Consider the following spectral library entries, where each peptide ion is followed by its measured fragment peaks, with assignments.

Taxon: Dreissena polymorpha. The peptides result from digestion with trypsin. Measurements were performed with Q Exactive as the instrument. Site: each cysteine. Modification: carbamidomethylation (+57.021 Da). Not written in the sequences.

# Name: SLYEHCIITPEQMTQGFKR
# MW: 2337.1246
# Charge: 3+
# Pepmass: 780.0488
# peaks
173.129 → 470 [a2];
175.119 → 622 [y1];
183.149 → 201;
187.144 → 999 [int. IT-CO];
195.088 → 269;
197.128 → 115 [int. IT-H2O];
199.107 → 266 [int. TP];
201.123 → 268 [b2];
215.139 → 395 [int. IT];
227.103 → 362 [int. PE];
234.146 → 97;
246.127 → 100;
289.163 → 95;
344.184 → 115;
355.160 → 475 [int. PEQ];
438.210 → 230;
489.751 → 115 [y8-NH3^2+];
507.304 → 256 [y4];
564.265 → 113;
575.328 → 294;
611.312 → 436 [y10^2+];
611.805 → 238;
628.353 → 109;
630.290 → 245 [b5];
635.373 → 178 [y5];
677.342 → 110;
686.368 → 103;
704.382 → 223;
730.889 → 232;
736.412 → 701 [y6];
748.385 → 250;
790.322 → 450 [b6];
863.409 → 244;
867.457 → 596 [y7];
868.448 → 317;
903.408 → 436 [b7];
909.519 → 103;
952.532 → 216;
977.483 → 102 [y8-H2O];
978.484 → 246 [y8-NH3];
995.507 → 497 [y8];
997.491 → 104;
1016.488 → 539 [b8];
1017.523 → 178;
1018.487 → 94 [b17^2+];
1036.577 → 115;
1073.543 → 401;
1080.515 → 119;
1094.549 → 96;
1099.528 → 319 [b9-H2O];
1117.532 → 314 [b9];
1124.548 → 258 [y9];
1128.597 → 119;
1129.613 → 193;
1130.580 → 435;
1179.597 → 208;
1180.588 → 213;
1181.610 → 95;
1204.559 → 95 [y10-NH3];
1207.573 → 167;
1208.596 → 218;
1217.599 → 350;
1221.598 → 872 [y10];
1346.645 → 303
Confidence: confident, 99%

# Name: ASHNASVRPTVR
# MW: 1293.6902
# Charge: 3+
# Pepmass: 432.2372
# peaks
98.985 → 469;
110.072 → 737 [imm H];
112.087 → 29 [imm R-NH3];
113.071 → 33;
129.102 → 384;
130.086 → 26;
131.082 → 99 [a2];
136.076 → 413;
138.066 → 26;
141.101 → 31;
147.113 → 94;
158.092 → 40 [y1-NH3];
159.076 → 46 [b2];
173.092 → 33;
175.119 → 256 [y1];
186.087 → 42 [int. NA];
197.103 → 29 [int. SH-CO];
201.300 → 26;
202.586 → 33;
207.088 → 31 [int. SH-H2O];
208.953 → 117;
210.950 → 200;
225.097 → 126 [int. SH];
234.143 → 55;
252.108 → 46 [int. HN];
260.113 → 41;
275.124 → 106;
298.632 → 95;
303.210 → 31;
320.921 → 28;
344.974 → 42;
345.975 → 127;
346.971 → 33;
352.125 → 87;
361.026 → 49;
362.025 → 82;
379.548 → 492 [y10^3+];
383.209 → 31;
396.882 → 34;
401.879 → 34;
402.554 → 44;
407.748 → 45 [y7^2+];
408.557 → 155 [y11^3+];
408.897 → 136;
415.034 → 35;
416.036 → 43;
443.267 → 233 [y8^2+];
468.239 → 32;
472.288 → 217 [y4];
478.291 → 45;
491.775 → 48 [y9-NH3^2+];
500.288 → 999 [y9^2+];
505.775 → 38;
513.807 → 34;
560.305 → 36 [y10-NH3^2+];
564.330 → 51;
568.823 → 245 [y10^2+];
611.357 → 32 [y5-NH3];
612.335 → 38 [y11^2+];
655.384 → 124;
669.321 → 35;
797.459 → 44 [y7-NH3]
Confidence: confident, 99%

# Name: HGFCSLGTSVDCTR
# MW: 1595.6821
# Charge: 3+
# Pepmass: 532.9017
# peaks
110.072 → 999 [imm H];
112.087 → 65 [imm R-NH3];
120.081 → 345 [imm F];
127.087 → 108;
129.102 → 841;
130.086 → 146;
133.043 → 130 [imm C(cam)];
136.076 → 742;
147.113 → 149;
155.082 → 69;
157.134 → 113;
158.092 → 126 [y1-NH3];
159.077 → 61;
159.112 → 60;
171.076 → 63;
173.129 → 96;
175.119 → 765 [y1];
183.113 → 95;
187.144 → 120;
193.098 → 114;
195.088 → 156 [b2];
200.103 → 115;
201.123 → 241;
225.042 → 59;
226.118 → 172;
239.095 → 119;
240.602 → 59;
244.129 → 136;
251.150 → 136;
271.175 → 110;
272.172 → 367;
288.203 → 118;
303.215 → 197;
304.129 → 142;
322.139 → 149;
324.147 → 60 [b3-H2O];
342.155 → 157 [b3];
389.253 → 202;
436.194 → 253 [y3];
446.272 → 176;
490.299 → 635;
522.750 → 66;
523.245 → 107;
524.752 → 132;
551.223 → 547 [y4];
564.252 → 222;
571.209 → 200 [b5-H2O];
589.220 → 241 [b5];
589.366 → 578;
628.377 → 254;
629.389 → 210;
632.374 → 60;
650.288 → 254 [y5];
718.409 → 320;
737.323 → 282 [y6];
759.322 → 64 [b7];
768.341 → 218;
867.414 → 188;
877.382 → 211 [y8-H2O];
881.469 → 149;
895.391 → 193 [y8];
907.424 → 207;
995.511 → 221;
1124.555 → 202
Confidence: confident, 99%